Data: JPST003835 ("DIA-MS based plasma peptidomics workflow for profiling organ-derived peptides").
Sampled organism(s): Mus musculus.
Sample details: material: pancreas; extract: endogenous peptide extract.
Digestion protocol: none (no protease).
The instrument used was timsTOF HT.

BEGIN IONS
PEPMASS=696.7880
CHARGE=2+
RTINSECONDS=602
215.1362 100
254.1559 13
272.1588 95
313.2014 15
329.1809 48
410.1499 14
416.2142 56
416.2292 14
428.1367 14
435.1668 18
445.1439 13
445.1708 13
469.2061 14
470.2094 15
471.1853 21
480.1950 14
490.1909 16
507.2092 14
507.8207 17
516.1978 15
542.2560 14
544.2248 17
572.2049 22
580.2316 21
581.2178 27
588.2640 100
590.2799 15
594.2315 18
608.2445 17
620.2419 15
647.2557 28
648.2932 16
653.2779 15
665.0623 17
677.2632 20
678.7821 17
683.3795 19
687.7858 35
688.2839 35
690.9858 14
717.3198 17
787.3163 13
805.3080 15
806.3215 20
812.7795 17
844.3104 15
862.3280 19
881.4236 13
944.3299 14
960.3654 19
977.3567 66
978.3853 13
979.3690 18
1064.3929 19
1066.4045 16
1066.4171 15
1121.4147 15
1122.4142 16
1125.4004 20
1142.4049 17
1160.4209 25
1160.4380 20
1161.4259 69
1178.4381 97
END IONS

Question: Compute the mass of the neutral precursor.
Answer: Neutral mass: 1391.561 Da; formula: (m/z − 1.00728) × 2.

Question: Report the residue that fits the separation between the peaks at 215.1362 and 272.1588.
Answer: The spacing comes out at 57.0226. That corresponds to glycine (G), residue mass 57.0215.

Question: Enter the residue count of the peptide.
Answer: Peptide length = 15 residues.

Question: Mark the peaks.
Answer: 215.14 (y_2 +PV), 272.16 (y_3 +G), 329.18 (y_4 +G), 416.21 (y_5 +S), 588.26 (y_7 +GD), 677.26 (b_7), 805.31 (b_8 +Q), 862.33 (b_9 +G), 977.36 (b_10 +D), 1064.39 (b_11 +S), 1121.41 (b_12 +G), 1178.44 (b_13 +G), 469.21 (b_5-H2O), 787.32 (b_8-H2O), 844.31 (b_9-H2O), 1160.42 (b_13-H2O), 1161.43 (b_13-NH3), 581.22 (b_13-NH3^2), 687.79 (p-H2O^2), 688.28 (p-NH3^2), 1122.41 (b_12 13C)

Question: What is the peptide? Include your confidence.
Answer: EGGKDSCQGDSGGPV
Chance of being right: 0.99
Lower-ranked matches: n/a

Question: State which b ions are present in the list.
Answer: b7, b8, b9, b10, b11, b12 and b13.

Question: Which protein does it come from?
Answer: Anionic trypsin-2 (Prss2, P07146), residues 190 to 204 (shared; other genes: 11).

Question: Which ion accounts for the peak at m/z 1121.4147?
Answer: The m/z 1121.4147 peak is b_12, meaning the first 12 residues (EGGKDSCQGDSG), charge 1+.